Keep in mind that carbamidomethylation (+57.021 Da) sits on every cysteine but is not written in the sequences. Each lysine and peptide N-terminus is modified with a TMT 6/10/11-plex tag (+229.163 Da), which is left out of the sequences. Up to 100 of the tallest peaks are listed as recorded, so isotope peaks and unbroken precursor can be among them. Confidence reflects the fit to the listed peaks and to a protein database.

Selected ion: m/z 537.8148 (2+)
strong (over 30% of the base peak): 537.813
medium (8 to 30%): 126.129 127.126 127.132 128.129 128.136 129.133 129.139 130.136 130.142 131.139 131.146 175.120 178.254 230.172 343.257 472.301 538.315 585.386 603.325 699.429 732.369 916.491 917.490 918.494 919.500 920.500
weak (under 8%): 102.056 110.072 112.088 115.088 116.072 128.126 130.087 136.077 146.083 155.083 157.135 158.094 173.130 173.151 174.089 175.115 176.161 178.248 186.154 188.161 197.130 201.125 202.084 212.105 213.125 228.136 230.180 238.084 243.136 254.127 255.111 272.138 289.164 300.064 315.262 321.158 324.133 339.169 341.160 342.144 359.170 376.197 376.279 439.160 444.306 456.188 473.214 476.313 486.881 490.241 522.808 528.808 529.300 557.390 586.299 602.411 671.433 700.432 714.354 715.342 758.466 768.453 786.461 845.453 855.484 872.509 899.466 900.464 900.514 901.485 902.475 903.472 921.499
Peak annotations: imm(E) 102.06, imm(R-NH3) 112.09, reporter ion 126.13, reporter ion 127.13, reporter ion 127.13, reporter ion 128.13, reporter ion 128.13, reporter ion 128.14, reporter ion 129.13, reporter ion 129.14, reporter ion 130.14, reporter ion 130.14, reporter ion 131.14, reporter ion 131.15, y1-NH3 158.09, int(NS-CO) 174.09, y1 175.12, int(NS) 202.08, int(IN) 228.14, cleaved tag 230.17, int(EI) 243.14, y2-NH3 272.14, y2 289.16, a1 315.26, b1 343.26, y3-NH3 359.17, y3 376.20, a2 444.31, b2 472.30, y4-NH3 473.21, y4 490.24, p-H2O²⁺ 528.81, p-NH3²⁺ 529.30, p²⁺ 537.81, p²⁺ iso1 538.32, a3 557.39, b3 585.39, y5-NH3 586.30, y5 603.33, a4 671.43, b4 699.43, b4 iso1 700.43, y6-H2O 714.35, y6-NH3 715.34, y6 732.37, a5 758.47, b5-H2O 768.45, b5 786.46, a6 872.51, b6 900.51
Top candidate: LEINSNR (0.55); else LEISNNR (0.20); else none of these (0.25)
Two adjacent residues could be the other way round.
Observed mass: 1073.615 Da

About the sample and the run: This one is from Desulfitobacterium hafniense DCB-2. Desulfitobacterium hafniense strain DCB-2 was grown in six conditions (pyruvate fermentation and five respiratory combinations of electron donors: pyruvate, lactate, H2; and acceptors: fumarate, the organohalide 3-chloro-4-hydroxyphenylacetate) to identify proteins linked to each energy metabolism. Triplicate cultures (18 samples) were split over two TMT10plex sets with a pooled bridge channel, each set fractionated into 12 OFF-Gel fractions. Recorded for this sample: strain: DCB-2; material: cells; extract: OFF-Gel peptide fraction; fraction: 08. Protein cleavage by trypsin. The peptide ions were fragmented by HCD; the mass spectrometer was Orbitrap Fusion Lumos.